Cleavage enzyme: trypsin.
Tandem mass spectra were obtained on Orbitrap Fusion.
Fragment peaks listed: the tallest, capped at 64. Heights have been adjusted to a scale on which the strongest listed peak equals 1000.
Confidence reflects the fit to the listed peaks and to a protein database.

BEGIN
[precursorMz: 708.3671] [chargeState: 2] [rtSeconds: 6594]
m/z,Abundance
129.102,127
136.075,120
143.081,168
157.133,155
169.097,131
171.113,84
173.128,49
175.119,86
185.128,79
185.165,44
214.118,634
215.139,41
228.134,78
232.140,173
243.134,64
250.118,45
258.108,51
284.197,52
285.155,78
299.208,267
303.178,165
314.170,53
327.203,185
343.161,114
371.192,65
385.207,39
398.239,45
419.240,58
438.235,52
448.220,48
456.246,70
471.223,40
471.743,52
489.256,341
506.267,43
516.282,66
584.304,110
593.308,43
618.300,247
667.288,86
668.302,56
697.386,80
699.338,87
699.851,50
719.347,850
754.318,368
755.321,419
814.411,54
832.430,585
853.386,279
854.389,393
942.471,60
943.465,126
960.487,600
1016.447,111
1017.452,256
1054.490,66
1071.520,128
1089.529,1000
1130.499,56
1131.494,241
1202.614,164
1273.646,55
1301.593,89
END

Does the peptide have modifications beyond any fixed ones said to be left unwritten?
No modification to report.

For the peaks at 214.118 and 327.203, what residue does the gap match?
gap=113.085; residue=leucine or isoleucine (L/I); residue mass=113.084

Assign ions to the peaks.
143.08 (b2), 157.13 (internal AI-28), 175.12 (y1), 185.13 (internal AI), 214.12 (b3), 215.14 (internal LT), 232.14 (y2), 243.13 (internal IE), 258.11 (internal EQ), 299.21 (a4), 303.18 (y3), 314.17 (internal AIE), 327.20 (b4), 371.19 (internal IEQ), 385.21 (internal AAIE), 438.24 (b5-18), 456.25 (b5), 471.74 (y8-18^2+), 489.26 (y4), 584.30 (b6), 618.30 (y5), 697.39 (b7), 699.85 (precursor-17^2+), 719.35 (y6), 814.41 (y7-18), 832.43 (y7), 942.47 (y8-18), 943.47 (y8-17), 960.49 (y8), 1071.52 (y9-18), 1089.53 (y9), 1202.61 (y10), 1273.65 (y11)

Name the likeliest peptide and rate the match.
1. AAAIEQLTEWAGR: 99%

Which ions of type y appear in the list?
y1, y2, y3, y4, y5, y6, y7, y8, y9, y10 and y11.

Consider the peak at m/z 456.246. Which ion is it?
Peak at m/z 456.246, assigned b5: the first 5 residues (AAAIE), charge 1+.